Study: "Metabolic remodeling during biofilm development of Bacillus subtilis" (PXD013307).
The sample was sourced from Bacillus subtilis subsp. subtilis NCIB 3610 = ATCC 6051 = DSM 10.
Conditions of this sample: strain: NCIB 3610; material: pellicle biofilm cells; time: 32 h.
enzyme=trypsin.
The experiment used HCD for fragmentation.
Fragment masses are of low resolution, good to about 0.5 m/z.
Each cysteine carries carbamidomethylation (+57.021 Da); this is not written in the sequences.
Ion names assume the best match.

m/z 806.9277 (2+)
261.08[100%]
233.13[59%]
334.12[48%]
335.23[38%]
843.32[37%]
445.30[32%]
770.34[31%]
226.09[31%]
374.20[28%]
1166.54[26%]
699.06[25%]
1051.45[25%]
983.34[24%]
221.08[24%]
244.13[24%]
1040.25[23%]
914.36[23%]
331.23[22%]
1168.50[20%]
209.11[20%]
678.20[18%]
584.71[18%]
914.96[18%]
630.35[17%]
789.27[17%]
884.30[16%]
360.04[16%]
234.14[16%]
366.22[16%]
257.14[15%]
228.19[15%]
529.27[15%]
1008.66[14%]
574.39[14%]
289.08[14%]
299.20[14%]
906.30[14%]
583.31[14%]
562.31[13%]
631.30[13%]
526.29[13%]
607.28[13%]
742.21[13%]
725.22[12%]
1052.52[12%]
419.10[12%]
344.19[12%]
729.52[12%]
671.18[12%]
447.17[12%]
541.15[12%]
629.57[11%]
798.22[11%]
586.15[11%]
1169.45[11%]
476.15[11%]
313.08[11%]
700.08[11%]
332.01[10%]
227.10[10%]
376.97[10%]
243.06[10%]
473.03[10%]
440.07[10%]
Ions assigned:
- y2, 261.08
- y3, 374.20
- y4, 445.30
- y6, 630.35
- y7, 729.52
- y9, 843.32
- y10, 914.36
- y11, 1051.45
- y11^2, 526.29
- y12, 1166.54
- b2, 221.08
- b3, 334.12
- b4, 447.17
- b5, 562.31
- b7, 770.34
- b9, 884.30
- b10, 983.34
- b12, 1168.50
- y2-H2O, 243.06
- y2-NH3, 244.13
- y11+i, 1052.52
- b12+i, 1169.45
Proposed peptides:
#1 YGLIDHAGGVGQAINK [confident]
Mods: none
Calculated mass: 1611.8369 Da
Precursor error: +2.4 ppm
Matched intensity: 45%
Backbone bonds with an ion: 11 of 15
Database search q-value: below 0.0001
From protein: Translocation-enhancing protein TepA (tepA, Q99171)